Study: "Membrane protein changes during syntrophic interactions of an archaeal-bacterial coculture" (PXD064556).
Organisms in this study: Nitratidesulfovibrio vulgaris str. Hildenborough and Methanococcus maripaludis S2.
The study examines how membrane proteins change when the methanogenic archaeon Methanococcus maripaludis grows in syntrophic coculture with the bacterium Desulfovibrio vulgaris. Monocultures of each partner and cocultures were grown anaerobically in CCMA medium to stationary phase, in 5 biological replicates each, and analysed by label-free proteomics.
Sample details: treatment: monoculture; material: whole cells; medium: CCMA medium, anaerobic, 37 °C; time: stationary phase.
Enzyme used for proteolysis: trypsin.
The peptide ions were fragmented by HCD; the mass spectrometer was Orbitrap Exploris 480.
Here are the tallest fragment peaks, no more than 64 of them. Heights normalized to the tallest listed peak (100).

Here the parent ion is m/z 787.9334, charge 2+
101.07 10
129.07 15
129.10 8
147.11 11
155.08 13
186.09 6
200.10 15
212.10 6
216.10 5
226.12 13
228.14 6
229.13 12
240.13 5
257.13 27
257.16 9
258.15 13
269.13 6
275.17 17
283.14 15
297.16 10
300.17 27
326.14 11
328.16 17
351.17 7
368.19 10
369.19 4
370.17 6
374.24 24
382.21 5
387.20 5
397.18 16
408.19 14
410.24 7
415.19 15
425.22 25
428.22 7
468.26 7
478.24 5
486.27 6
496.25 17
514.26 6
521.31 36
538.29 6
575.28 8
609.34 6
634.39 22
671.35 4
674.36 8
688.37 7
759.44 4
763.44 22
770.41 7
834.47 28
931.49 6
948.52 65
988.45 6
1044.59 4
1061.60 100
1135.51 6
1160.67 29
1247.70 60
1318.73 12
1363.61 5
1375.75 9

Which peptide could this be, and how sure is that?
1) GAAGASVLNAELFVQK | almost certain

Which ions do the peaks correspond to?
- 147.11: y(1)+
- 275.17: y(2)+
- 374.24: y(3)+
- 521.31: y(4)+
- 634.39: y(5)+
- 763.44: y(6)+
- 834.47: y(7)+
- 948.52: y(8)+
- 1061.60: y(9)+
- 1160.67: y(10)+
- 1247.70: y(11)+
- 1318.73: y(12)+
- 1375.75: y(13)+
- 129.07: b(2)+
- 200.10: b(3)+
- 257.13: b(4)+
- 415.19: b(6)+
- 514.26: b(7)+
- 129.10: y(1)-H2O+
- 257.16: y(2)-H2O+
- 258.15: y(2)-NH3+
- 931.49: y(8)-NH3+
- 397.18: b(6)-H2O+
- 496.25: b(7)-H2O+
- 609.34: b(8)-H2O+
- 101.07: a(2)+
- 229.13: a(4)+
- 387.20: a(6)+
- 486.27: a(7)+
- 186.09: int. NA
- 216.10: int. GAS
- 228.14: int. LN
- 428.22: int. LNAE

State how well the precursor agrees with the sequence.
With a calculated m/z of 787.9305, the error comes to +3.7 ppm.

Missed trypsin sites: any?
Count: 0.

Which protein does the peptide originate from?
Aspartate-semialdehyde dehydrogenase (asd, Q6LXG0, Methanococcus maripaludis), residues 331 to 346.

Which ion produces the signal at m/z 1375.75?
m/z 1375.75 is assigned as y(13)+, that is, the last 13 residues (GASVLNAELFVQK), charge 1+.